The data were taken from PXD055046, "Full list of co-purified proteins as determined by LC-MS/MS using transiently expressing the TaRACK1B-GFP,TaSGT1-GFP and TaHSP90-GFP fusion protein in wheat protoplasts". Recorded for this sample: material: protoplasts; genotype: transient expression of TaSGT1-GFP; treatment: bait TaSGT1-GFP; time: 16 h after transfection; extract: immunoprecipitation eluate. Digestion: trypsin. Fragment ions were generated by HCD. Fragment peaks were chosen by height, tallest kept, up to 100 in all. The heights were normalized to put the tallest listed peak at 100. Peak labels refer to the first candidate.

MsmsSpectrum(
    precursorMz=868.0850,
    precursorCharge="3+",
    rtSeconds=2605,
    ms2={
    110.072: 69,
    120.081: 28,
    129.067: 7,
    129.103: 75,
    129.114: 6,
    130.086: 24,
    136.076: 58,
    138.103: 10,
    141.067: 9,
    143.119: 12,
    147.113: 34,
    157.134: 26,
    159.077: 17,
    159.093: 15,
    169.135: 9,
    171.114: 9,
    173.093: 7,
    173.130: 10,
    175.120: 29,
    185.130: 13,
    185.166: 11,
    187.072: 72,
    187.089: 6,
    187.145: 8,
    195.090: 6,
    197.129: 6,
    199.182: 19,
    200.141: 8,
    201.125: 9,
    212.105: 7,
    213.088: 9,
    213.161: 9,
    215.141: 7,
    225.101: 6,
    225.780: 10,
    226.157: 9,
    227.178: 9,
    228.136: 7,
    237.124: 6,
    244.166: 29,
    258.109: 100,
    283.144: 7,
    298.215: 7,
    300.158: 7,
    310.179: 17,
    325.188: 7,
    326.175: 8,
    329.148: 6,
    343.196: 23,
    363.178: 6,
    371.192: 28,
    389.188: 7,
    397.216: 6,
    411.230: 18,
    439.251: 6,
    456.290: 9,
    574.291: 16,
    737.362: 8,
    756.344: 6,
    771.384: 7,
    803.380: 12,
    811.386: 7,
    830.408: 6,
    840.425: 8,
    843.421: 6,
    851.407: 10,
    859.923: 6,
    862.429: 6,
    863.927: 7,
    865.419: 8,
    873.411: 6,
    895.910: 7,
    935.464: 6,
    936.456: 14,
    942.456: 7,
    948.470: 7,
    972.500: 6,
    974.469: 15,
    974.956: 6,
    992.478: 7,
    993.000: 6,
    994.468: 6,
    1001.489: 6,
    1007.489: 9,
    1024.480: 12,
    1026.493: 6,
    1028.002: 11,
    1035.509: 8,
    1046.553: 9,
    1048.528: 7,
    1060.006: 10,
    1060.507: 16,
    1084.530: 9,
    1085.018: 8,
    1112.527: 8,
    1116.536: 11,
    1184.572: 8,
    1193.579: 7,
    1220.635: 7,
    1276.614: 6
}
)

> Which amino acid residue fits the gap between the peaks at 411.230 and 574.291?
That is a gap of 163.061, so it matches tyrosine (Y) (residue mass 163.063).

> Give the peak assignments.
immonium H (110.072), y1-H2O (129.103), y1-NH3 (130.086), immonium Y (136.076), y1 (147.113), internal AI-CO (157.134), a2 (159.077), immonium W (159.093), internal AT (173.093), internal AI (185.130), b2 (187.072), internal II-CO (199.182), internal II (227.178), b3 (258.109), internal AII (298.215), y2 (310.179), b4 (371.192), y3 (411.230), y4 (574.291), y5 (737.362), y12^2 (803.380), p-NH3^3 (862.429), y6 (865.419), y14^2 (895.910), y7 (936.456), y17-CH4SO^2 (992.478), y8 (1007.489), y17^2 (1024.480), y18-CH4SO^2 (1028.002), y18^2 (1060.006), y18^2 13C (1060.507), y19^2 (1116.536), y9 (1193.579), y10-CH4SO (1276.614)

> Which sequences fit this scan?
  GEAIIATGVGQHQM(ox)WAAQYYTYK: 99%

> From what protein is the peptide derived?
Acetolactate synthase (CFC21_084286, A0A9R1IAV1), residues 454 to 476; it is shared, with other genes numbering 5.

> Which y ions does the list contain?
y1, y2, y3, y4, y5, y6, y7, y8, y9, y12, y14, y17, y18 and y19.

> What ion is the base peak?
The signal at m/z 258.109 is annotated b3: the first 3 residues (GEA), charge 1+.